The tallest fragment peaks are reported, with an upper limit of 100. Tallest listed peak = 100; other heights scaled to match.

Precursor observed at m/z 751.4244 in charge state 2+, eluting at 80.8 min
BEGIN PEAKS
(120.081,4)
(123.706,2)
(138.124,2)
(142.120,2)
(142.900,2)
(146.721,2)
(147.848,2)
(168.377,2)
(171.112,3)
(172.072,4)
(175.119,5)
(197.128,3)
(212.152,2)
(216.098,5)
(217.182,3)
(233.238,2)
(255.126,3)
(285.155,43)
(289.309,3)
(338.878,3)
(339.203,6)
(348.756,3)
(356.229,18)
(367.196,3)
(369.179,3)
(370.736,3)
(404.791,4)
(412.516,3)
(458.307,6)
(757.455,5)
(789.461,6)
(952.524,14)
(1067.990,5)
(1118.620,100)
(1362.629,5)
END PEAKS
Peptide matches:
1) IGNVPTYALDALVR: high, 90%
Elemental formula: C68H112N18O20; Mass error: +2.8 ppm; Backbone bonds with an ion: 6 of 13; Protein: NADH-quinone oxidoreductase (THSYN_24445, A0A2K8UDW8); Location: 695-708; Neutral mass: 1500.834 Da; Stretches of unproven order: I1-G2, P5-Y7, A8-D10, A11-V13
Peak assignments:
mz,ion
1118.62,y10
285.16,b3
458.31,y4
757.46,y7
175.12,y1
172.07,GN internal
171.11,b2
197.13,VP internal
367.20,b4-NH3

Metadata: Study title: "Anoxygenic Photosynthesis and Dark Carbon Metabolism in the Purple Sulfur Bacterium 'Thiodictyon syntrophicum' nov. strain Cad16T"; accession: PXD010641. The sample originates from Candidatus Thiodictyon syntrophicum str. Cad16. Recorded for this sample: strain: Cad16T; genome: GCA_002813775.1; material: cells from in situ dialysis bag culture; medium: autotrophic Pfennig's medium II; setting: Lake Cadagno chemocline, in situ. Digestion was done with trypsin. Instrument: Q Exactive, HCD.